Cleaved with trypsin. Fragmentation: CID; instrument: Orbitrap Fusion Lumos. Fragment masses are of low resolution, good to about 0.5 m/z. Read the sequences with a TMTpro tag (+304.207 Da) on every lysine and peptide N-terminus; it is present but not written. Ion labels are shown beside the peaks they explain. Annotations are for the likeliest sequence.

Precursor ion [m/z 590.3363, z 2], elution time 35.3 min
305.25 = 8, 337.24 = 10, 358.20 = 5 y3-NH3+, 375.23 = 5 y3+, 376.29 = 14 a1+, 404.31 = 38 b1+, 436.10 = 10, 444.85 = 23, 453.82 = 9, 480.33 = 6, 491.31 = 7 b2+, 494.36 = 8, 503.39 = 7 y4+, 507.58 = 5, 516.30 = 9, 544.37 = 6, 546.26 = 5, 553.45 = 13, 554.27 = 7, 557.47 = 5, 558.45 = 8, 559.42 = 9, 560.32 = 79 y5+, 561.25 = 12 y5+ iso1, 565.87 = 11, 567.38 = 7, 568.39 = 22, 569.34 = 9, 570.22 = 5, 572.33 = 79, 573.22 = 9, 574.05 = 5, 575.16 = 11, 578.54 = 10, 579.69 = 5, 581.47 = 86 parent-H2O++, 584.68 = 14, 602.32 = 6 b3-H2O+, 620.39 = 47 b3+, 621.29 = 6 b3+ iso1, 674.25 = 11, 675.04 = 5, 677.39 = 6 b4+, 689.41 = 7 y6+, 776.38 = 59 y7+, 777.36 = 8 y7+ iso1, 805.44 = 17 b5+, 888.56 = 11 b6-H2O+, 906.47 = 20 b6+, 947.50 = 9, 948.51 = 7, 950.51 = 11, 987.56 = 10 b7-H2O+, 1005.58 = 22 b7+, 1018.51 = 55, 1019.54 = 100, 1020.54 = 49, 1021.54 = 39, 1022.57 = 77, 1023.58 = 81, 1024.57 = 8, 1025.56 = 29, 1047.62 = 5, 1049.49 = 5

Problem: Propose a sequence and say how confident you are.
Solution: VSEGQTVR 0.99